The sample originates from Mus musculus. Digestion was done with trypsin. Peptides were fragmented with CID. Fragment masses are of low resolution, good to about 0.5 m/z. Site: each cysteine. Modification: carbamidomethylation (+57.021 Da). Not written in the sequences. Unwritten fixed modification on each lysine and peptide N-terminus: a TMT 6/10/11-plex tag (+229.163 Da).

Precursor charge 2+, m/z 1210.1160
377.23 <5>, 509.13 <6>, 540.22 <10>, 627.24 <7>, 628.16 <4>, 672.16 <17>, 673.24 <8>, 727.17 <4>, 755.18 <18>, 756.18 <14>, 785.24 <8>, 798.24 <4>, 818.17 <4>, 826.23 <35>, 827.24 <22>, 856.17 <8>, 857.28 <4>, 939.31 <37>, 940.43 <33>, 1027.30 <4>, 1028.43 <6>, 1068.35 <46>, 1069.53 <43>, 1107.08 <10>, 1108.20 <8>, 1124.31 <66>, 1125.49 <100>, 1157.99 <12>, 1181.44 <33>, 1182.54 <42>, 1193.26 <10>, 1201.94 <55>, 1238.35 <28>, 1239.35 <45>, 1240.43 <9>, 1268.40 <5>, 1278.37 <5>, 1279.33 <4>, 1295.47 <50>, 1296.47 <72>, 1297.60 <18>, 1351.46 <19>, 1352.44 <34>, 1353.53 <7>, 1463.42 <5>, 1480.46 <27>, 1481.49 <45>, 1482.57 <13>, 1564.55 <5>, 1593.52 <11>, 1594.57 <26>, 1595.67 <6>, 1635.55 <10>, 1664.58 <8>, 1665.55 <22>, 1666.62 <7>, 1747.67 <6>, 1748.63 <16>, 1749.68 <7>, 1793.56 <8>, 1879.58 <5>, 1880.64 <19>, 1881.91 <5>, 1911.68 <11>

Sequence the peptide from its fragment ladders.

Precursor neutral mass is 2418.217 Da (m/z 1210.1160, charge state 2+).

y ladder, read from the C-terminal end, beginning with water plus a proton (19.018):
y(n) 509.13: +490.11 = a gap, not read here
y(n) 672.16: +163.03 = Y
y(n) 785.24: +113.08 = L/I
y(n) 856.17: +70.93 = A
y(n) 1027.30: +171.13 = a gap (could be G + N, in either order)
y(n) 1124.31: +97.01 = P
y(n) 1238.35: +114.04 = N
y(n) 1351.46: +113.11 = L/I
y(n) 1480.46: +129.00 = E
y(n) 1593.52: +113.06 = L/I
y(n) 1664.58: +71.06 = A
Mass difference, last y ion to MH+: 754.64 = a gap, not read here

b ladder, starting at 1.007 for a proton, read from the N-terminus:
b1 377.23: +376.22 = F with the terminal +229.16
b2 540.22: +162.99 = Y
b3 627.24: +87.02 = S
b4 755.18: +127.94 = Q
b5 826.23: +71.05 = A
b6 939.31: +113.08 = L/I
b7 1068.35: +129.04 = E
b8 1181.44: +113.09 = L/I
b9 1295.47: +114.03 = N
b(n) 1747.67: +452.20 = a gap, not read here

That gives FYSQALELNP{171.13}ALY{490.11}; these steps do not settle the rest. L stands for leucine or isoleucine, which have the same mass.

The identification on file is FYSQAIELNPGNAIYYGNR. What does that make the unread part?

The gap of 171.13 is GN, calculated 171.064.
The gap of 490.11 is YGNR, calculated 490.229.
Total: 2418.217 Da calculated, 2418.217 Da from the precursor.

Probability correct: 99%
Interpreted peaks:
| m/z | ion |
|---|---|
| 509.13 | y4 |
| 672.16 | y5 |
| 785.24 | y6 |
| 856.17 | y7 |
| 1027.30 | y9 |
| 1124.31 | y10 |
| 1238.35 | y11 |
| 1351.46 | y12 |
| 1480.46 | y13 |
| 1593.52 | y14 |
| 1664.58 | y15 |
| 377.23 | b1 |
| 540.22 | b2 |
| 627.24 | b3 |
| 755.18 | b4 |
| 826.23 | b5 |
| 939.31 | b6 |
| 1068.35 | b7 |
| 1181.44 | b8 |
| 1295.47 | b9 |
| 1747.67 | b14 |
| 1463.42 | y13-NH3 |
| 1278.37 | b9-NH3 |
| 727.17 | a4 |
| 798.24 | a5 |
| 1201.94 | precursor-NH3^2+ |
| 673.24 | y5 13C |
| 827.24 | b5 13C |
| 857.28 | y7 13C |
| 1279.33 | b9-NH3 13C |